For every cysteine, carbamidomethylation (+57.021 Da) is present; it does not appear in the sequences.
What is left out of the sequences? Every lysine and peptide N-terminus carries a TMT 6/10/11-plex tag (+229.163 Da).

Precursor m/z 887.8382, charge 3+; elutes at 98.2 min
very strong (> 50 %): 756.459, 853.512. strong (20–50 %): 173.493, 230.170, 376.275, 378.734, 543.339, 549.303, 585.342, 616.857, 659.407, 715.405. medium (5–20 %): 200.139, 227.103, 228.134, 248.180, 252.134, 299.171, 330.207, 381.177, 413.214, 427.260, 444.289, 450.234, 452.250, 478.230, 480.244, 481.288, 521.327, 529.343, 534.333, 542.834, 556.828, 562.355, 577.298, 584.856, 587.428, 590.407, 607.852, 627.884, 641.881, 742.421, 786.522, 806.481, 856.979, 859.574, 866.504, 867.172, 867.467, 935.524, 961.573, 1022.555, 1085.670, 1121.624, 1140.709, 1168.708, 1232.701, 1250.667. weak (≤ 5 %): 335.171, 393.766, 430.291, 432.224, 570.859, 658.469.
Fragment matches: 227.103: PE internal; 230.170: whole tag; 252.134: PPG internal; 330.207: y3^2; 376.275: y1; 378.734: y4^2; 381.177: PGPE internal; 393.766: b3^2; 427.260: y5^2; 444.289: b4^2; 478.230: PPGPE internal; 480.244: PGPEV internal; 534.333: b6-H2O^2; 543.339: b6^2; 562.355: y2; 577.298: PPGPEV internal; 587.428: b1; 607.852: b7-H2O^2; 616.857: b7^2; 658.469: b2; 659.407: y3; 715.405: y11^2; 742.421: b10^2; 756.459: y4; 786.522: b3; 853.512: y5; 866.504: precursor-CH4SO^3; 1085.670: b6; 1168.708: b7-CH4SO; 1232.701: b7
Top candidate: KAQTPTM(ox)PPGPEVPPPWK
P(correct): 0.99
Chemical formula: C115[13C]12H200N25[15N]3O31S; Calculated mass: 2660.4969 Da; Mass error: -1.5 ppm; Share of listed intensity explained: 64%; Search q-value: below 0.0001; Stretches of unproven order: P5-T6, P8-G10, P11-V13

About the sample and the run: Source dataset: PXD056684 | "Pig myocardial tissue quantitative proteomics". Species: Sus scrofa domesticus. Conditions of this sample: strain: Large White; material: myocardial tissue. The proteins were cleaved with trypsin. Note that the data were acquired on Orbitrap Fusion with HCD fragmentation.